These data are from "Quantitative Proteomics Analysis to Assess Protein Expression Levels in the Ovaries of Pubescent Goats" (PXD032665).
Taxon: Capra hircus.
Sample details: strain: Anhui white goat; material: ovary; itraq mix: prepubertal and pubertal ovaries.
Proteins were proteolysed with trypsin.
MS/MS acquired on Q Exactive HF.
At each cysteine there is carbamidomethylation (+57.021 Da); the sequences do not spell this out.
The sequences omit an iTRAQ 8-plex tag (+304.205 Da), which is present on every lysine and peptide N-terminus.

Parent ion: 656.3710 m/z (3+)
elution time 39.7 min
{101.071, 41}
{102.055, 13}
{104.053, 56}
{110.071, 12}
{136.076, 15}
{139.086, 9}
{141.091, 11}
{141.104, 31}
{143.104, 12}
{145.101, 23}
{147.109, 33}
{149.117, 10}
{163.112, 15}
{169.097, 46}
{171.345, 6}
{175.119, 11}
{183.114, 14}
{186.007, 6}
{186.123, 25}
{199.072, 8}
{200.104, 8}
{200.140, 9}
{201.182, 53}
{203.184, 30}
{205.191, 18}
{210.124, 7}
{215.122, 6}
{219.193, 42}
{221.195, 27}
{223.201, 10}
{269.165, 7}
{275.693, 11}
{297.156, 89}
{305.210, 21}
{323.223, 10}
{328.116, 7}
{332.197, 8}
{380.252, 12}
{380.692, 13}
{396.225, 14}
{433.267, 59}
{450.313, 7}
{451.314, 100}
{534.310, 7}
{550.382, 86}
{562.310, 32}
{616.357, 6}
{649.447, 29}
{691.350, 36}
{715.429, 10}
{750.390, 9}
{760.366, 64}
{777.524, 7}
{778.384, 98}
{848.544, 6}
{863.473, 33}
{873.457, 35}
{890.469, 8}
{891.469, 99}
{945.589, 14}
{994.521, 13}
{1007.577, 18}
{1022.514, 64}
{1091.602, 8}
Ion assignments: [(101.071, "Imm-Q"), (102.055, "Imm-E"), (104.053, "Imm-M"), (169.097, "internal PA"), (275.693, "y2^2"), (305.210, "whole tag"), (433.267, "b1"), (451.314, "y1"), (534.310, "a2"), (550.382, "y2"), (562.310, "b2"), (649.447, "y3"), (691.350, "b3"), (750.390, "a4"), (760.366, "b4-18"), (778.384, "b4"), (848.544, "y5"), (863.473, "a5"), (873.457, "b5-18"), (891.469, "b5"), (945.589, "y6"), (1022.514, "b6")]
Assignment: QEESLMPAQVVK (prob. 99%)
Molecular formula: C72[13C]14H147N21[15N]2O26S
Mass error: -5.4 ppm
Intensity explained: 58%
Bonds covered: 10 of 11
Precursor neutral mass: 1966.091 Da
Order taken from the database: A8-Q9